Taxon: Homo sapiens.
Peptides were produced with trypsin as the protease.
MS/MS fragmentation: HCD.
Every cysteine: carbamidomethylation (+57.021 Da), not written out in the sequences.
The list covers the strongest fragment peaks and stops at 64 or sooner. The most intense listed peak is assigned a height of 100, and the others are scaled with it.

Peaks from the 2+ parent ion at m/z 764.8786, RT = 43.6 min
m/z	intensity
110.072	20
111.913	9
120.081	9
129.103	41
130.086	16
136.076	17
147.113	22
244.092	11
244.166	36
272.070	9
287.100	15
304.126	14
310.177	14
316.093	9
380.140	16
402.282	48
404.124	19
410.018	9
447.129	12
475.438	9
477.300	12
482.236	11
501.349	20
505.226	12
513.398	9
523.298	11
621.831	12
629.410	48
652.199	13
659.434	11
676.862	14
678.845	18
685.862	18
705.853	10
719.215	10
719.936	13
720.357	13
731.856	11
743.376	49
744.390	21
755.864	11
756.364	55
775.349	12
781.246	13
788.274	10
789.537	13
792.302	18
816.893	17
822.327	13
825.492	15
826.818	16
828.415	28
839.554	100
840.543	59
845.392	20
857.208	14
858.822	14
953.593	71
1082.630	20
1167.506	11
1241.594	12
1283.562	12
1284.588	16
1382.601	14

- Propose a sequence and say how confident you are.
  - [Carbamyl]-DQCENPIQVRVK - 0.99

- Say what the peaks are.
  147.113: y1, 402.282: y3, 501.349: y4, 629.410: y5, 839.554: y7, 953.593: y8, 477.300: y8++, 1082.630: y9, 621.831: y10++, 685.862: y11++, 287.100: b2, 447.129: b3, 1283.562: b10, 129.103: y1-H2O, 130.086: y1-NH3, 676.862: y11-H2O++, 755.864: precursor-H2O++, 756.364: precursor-NH3++, 404.124: internal CEN

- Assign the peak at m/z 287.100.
  That peak, m/z 287.100, is b2: the first 2 residues (DQ), charge 1+.

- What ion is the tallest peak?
  m/z 839.554 is due to y7, that is, the last 7 residues (PIQVRVK), charge 1+.

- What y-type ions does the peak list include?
  y1, y3, y4, y5, y7, y8, y9, y10 and y11.